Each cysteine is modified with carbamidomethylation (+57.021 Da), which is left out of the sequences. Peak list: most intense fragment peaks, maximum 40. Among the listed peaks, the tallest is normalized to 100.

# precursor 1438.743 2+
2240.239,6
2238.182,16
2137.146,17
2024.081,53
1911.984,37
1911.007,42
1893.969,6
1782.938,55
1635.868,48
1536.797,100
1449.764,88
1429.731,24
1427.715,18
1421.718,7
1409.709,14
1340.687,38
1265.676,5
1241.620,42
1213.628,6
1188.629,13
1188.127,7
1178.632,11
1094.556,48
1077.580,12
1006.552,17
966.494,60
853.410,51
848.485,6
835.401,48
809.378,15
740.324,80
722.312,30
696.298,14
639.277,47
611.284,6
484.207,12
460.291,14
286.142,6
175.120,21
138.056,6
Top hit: [Acetyl]-AATSEHTILQFVSPSSTASATTSVLTAR (almost certain, 99%)
PTMs: acetylation on the N-terminus; Elemental formula: C123H202N34O45; Theoretical neutral mass: 2875.4563 Da; Backbone bonds with an ion: 17 of 27; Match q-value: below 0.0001
Peak identities:
2240.239,6 "?"
2238.182,16 "y22"
2137.146,17 "y21"
2024.081,53 "y20"
1911.984,37 "?"
1911.007,42 "y19"
1893.969,6 "y19-NH3"
1782.938,55 "y18"
1635.868,48 "y17"
1536.797,100 "y16"
1449.764,88 "y15"
1429.731,24 "parent-H2O^2"
1427.715,18 "b13"
1421.718,7 "?"
1409.709,14 "b13-H2O"
1340.687,38 "b12"
1265.676,5 "y13"
1241.620,42 "b11"
1213.628,6 "a11"
1188.629,13 "y23^2 isotope"
1188.127,7 "y23^2"
1178.632,11 "y12"
1094.556,48 "b10"
1077.580,12 "y11"
1006.552,17 "y10"
966.494,60 "b9"
853.410,51 "b8"
848.485,6 "y8"
835.401,48 "b8-H2O"
809.378,15 "?"
740.324,80 "b7"
722.312,30 "b7-H2O"
696.298,14 "?"
639.277,47 "b6"
611.284,6 "a6"
484.207,12 "b5-H2O"
460.291,14 "y4"
286.142,6 "b3"
175.120,21 "y1"
138.056,6 "?"

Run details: Organism: Arabidopsis thaliana. Sample conditions: strain: Col-0; genotype: wild type; material: seedlings (cotyledons); treatment: none (no lincomycin); time: 6 days after sowing; extract: soluble protein fraction. Proteins were digested with trypsin. The instrument was Q Exactive.